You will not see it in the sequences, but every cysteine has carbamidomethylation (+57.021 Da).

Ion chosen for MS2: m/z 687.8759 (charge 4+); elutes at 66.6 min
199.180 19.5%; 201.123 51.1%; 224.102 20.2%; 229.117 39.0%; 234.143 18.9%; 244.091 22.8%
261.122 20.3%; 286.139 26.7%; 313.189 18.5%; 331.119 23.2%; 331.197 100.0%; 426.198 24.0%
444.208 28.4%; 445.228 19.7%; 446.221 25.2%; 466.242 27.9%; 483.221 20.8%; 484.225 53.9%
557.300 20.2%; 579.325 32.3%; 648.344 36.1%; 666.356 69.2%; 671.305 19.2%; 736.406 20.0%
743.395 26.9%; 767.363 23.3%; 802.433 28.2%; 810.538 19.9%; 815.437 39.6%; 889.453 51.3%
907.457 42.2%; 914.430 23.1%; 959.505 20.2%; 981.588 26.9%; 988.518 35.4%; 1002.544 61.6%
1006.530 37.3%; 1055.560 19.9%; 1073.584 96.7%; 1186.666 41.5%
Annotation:
234.143 y2
331.197 y3
446.221 y4
802.433 y7
1002.544 y9
1073.584 y10
1186.666 y11
736.406 y14(2+)
815.437 y16(2+)
466.242 b4
579.325 b5
666.356 b6
907.457 b9
1006.530 b10
313.189 y3-H2O
557.300 y5-NH3
1055.560 y10-H2O
648.344 b6-H2O
889.453 b9-H2O
445.228 b9-H2O(2+)
988.518 b10-H2O
201.123 int. LS
229.117 int. DL
244.091 int. AGD
286.139 int. GDL
Call: ITHNLSPGSVISAGDLLASLDLKDPSK
Probability: 0.99
Modified residues: none | Calculated mass: 2747.4705 Da | Error: +1.4 ppm | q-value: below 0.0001 | Taxon: Phaeodactylum tricornutum | Precursor neutral mass: 2747.474 Da | Residues the ladder does not order: I1-N4, P7-S9, S12-A13, G14-L16, S19-L20, D21-K23, S26-K27

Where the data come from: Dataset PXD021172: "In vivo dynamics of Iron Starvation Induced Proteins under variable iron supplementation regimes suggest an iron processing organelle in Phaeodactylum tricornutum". Organism of origin: Phaeodactylum tricornutum. Sample conditions: material: cells. The sample was digested using trypsin. Measurements were performed with Q Exactive Plus as the instrument.